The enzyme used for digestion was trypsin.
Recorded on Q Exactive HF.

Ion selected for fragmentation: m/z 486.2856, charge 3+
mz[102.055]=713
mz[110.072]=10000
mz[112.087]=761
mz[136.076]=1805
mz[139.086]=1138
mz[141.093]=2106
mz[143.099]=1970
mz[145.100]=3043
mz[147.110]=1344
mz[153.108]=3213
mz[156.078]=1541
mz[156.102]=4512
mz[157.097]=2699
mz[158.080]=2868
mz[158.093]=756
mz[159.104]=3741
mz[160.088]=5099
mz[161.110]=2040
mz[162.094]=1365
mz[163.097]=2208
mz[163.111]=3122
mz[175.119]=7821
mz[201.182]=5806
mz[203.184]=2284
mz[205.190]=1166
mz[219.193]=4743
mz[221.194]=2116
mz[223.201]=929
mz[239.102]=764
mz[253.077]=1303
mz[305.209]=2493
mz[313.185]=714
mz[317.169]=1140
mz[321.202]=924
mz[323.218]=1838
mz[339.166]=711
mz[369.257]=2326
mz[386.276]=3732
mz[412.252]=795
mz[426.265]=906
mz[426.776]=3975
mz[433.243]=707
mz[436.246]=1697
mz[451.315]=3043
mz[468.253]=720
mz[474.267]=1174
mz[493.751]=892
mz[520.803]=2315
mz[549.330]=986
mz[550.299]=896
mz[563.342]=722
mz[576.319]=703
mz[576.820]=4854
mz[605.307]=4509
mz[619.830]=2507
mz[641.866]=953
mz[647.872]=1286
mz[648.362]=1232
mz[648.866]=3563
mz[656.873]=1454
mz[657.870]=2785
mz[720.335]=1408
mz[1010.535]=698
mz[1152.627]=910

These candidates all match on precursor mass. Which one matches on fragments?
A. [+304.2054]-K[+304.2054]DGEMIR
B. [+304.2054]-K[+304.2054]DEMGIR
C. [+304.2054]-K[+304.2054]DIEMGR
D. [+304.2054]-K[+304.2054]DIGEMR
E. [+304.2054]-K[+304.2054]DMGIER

E - [+304.2054]-K[+304.2054]DMGIER. For the b and y ions, the match counts are 6 for A, 6 for B, 6 for C, 6 for D and 8 for E.

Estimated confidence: 0.98
Peak assignments: E immonium = 102.055, R-NH3 immonium = 112.087, y1-NH3 = 158.093, y1 = 175.119, b1++ = 369.257, b2++ = 426.776, y4 = 474.267, b4++ = 520.803, y5 = 605.307, b6++ = 641.866, y6 = 720.335